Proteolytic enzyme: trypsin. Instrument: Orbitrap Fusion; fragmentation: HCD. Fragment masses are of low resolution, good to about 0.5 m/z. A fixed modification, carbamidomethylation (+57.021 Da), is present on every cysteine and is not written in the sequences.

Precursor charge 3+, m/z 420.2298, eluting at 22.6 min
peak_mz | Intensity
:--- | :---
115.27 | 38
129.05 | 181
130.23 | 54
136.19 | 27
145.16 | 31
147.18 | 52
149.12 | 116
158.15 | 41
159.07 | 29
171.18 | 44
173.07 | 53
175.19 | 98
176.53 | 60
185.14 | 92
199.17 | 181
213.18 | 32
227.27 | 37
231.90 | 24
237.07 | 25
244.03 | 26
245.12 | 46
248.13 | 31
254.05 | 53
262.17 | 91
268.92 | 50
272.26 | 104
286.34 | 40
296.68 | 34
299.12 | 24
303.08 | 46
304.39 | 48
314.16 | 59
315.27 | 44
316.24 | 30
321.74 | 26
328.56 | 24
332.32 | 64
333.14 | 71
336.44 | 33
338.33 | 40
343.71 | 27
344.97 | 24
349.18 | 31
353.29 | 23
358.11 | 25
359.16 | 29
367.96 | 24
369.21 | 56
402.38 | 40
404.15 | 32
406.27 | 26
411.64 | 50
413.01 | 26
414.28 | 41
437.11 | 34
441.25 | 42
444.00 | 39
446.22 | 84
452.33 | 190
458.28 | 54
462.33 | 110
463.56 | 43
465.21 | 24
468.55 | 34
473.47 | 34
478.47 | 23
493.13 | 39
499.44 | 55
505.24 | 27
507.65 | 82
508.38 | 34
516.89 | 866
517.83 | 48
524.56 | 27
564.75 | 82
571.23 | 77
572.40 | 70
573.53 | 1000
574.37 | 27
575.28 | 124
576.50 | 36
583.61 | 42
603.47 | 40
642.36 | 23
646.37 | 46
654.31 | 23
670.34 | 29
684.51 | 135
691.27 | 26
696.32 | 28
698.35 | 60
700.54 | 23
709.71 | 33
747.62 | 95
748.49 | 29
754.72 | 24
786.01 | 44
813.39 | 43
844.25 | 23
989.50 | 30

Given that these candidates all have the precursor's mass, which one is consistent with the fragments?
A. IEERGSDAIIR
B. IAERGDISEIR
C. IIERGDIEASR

C
The b and y ions that match come to 6 for A, 7 for B and 14 for C.

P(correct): 0.99
Peak identities:
- 175.19: y1
- 199.17: a2
- 227.27: b2
- 262.17: y2
- 452.33: y8^2
- 462.33: y4
- 516.89: y9^2
- 564.75: y10-18^2 or y10-17^2
- 573.53: y10^2
- 575.28: y5
- 684.51: b6
- 747.62: y7
- 748.49: y7 M+1